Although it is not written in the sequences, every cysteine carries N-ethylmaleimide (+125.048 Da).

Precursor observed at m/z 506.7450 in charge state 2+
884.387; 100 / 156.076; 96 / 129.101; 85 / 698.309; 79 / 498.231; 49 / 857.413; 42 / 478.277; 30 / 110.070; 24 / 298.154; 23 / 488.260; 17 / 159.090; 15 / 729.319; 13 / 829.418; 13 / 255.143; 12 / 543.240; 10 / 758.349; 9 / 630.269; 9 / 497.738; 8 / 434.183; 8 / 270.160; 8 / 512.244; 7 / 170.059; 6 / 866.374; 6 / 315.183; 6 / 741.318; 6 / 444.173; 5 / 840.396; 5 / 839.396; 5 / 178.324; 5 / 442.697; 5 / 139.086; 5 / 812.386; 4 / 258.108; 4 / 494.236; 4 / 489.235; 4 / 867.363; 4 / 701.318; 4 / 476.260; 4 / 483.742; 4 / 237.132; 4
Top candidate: KWGEEQVH [0.98]
PTMs: none | Theoretical neutral mass: 1011.4774 Da | Precursor error: -1.9 ppm | Matched intensity: 72% | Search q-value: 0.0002 | Observed mass: 1011.475 Da
Assigned peaks:
884.39,y7
156.08,y1
698.31,y6
498.23,parent-NH3++
857.41,b7
110.07,H immonium
298.15,b2-NH3
159.09,W immonium
829.42,a7
255.14,y2
758.35,b6
497.74,parent-H2O++
434.18,y7-NH3++
512.24,y4
866.37,y7-H2O
315.18,b2
741.32,b6-NH3
444.17,int. GEEQ
840.40,b7-H2O iso1
839.40,b7-H2O
442.70,y7++
258.11,int. EQ
494.24,y4-H2O
867.36,y7-NH3
237.13,y2-H2O

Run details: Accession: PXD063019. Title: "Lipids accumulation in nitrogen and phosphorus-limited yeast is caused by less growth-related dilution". The study covers Yarrowia lipolytica and Rhodotorula toruloides. Proteins were subjected to digestion with trypsin. The data were collected using HCD fragmentation.